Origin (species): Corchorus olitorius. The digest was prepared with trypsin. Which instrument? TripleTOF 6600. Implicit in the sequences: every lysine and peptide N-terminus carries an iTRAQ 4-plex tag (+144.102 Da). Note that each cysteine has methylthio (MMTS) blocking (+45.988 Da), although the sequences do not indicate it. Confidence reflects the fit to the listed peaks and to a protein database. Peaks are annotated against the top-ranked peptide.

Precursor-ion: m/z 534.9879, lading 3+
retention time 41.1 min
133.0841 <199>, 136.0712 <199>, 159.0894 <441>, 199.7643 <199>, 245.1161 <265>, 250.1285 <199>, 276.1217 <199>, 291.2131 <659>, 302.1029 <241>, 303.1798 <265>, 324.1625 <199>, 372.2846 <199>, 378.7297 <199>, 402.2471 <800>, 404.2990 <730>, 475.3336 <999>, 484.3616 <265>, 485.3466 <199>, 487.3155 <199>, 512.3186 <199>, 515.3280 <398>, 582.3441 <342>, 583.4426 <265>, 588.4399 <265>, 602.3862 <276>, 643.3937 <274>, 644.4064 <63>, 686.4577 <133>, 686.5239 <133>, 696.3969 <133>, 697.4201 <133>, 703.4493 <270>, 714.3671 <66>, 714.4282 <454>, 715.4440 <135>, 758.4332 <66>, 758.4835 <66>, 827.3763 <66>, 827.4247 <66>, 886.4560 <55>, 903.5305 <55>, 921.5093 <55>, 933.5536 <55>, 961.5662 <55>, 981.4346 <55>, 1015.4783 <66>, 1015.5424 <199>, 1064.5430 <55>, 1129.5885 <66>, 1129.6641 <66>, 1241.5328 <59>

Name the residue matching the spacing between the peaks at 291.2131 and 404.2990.
Subtraction gives 113.0859, which matches the residue mass of leucine or isoleucine (L/I) (113.0841).

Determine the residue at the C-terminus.
It is lysine (K).

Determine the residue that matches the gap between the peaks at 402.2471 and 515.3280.
The gap equals 113.0809 and corresponds to leucine or isoleucine (L/I), which has a residue mass of 113.0841.

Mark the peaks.
159.0894 [Imm-W], 291.2131 [y1], 303.1798 [b2], 402.2471 [b3], 404.2990 [y2], 475.3336 [y3], 515.3280 [b4], 643.3937 [b5], 703.4493 [y5], 714.4282 [b6], 1015.5424 [b8]

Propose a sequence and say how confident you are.
GTVIQAWDIALK (high)

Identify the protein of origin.
peptidylprolyl isomerase (COLO4_15088, A0A1R3JQ16), residues 67 to 78.

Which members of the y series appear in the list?
y1, y2, y3 and y5.

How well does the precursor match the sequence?
The theoretical value, m/z 534.9868, yields a relative error of +2.1 ppm.